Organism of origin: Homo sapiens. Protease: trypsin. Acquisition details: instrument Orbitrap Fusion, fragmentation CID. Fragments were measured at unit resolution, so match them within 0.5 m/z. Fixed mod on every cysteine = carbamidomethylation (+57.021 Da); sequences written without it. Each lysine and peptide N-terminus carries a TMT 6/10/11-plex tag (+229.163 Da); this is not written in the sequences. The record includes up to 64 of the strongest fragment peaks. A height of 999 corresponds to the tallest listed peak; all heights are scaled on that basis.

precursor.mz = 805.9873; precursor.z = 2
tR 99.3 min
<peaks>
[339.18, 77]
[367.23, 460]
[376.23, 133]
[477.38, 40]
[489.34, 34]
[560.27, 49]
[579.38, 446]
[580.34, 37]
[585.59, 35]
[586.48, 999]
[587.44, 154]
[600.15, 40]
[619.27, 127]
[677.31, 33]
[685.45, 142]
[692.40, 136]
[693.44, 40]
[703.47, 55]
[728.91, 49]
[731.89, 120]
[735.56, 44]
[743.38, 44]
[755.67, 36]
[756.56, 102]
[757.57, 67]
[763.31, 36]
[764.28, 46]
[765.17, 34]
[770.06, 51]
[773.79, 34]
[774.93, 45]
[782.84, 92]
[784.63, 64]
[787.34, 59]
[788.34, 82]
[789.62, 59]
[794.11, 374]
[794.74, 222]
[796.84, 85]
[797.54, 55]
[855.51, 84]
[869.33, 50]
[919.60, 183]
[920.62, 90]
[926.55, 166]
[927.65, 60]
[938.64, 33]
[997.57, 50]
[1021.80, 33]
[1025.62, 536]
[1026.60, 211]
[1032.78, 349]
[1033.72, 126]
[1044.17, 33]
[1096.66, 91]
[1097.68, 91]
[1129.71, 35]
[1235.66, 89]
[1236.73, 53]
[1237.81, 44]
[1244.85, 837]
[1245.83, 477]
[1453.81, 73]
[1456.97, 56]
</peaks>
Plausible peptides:
* HPDIYAVPIK (very high, 99%)
Monoisotopic mass: 1609.9598 Da
Cleavages seen: 8 of 9
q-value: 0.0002
Protein: Tight junction protein 2 (TJP2, Q9UDY2)
Protein positions: 1114-1123
Organism: Homo sapiens
Neutral mass: 1609.960 Da
Stretches of unproven order: P2-D3
Matched peaks:
| m/z | ion |
|---|---|
| 586.48 | y3 |
| 1244.85 | y9 |
| 1025.62 | b7 |
| 1245.83 | y9 M+1 |
| 367.23 | b1 |
| 579.38 | b3 |
| 1032.78 | y7 |
| 1026.60 | b7 M+1 |
| 919.60 | y6 |
| 926.55 | b6 |
| 587.44 | y3 M+1 |
| 685.45 | y4 |
| 692.40 | b4 |
| 376.23 | y1 |
| 1033.72 | y7 M+1 |
| 756.56 | y5 |
| 920.62 | y6 M+1 |
| 1235.66 | b9 |
| 796.84 | precursor-H2O(2+) |
| 855.51 | b5 |
| 339.18 | a1 |
| 927.65 | b6 M+1 |
| 1236.73 | b9 M+1 |
| 997.57 | a7 |
| 693.44 | b4 M+1 |
| 580.34 | b3 M+1 |
| 1129.71 | y8-H2O |
| 489.34 | y2 |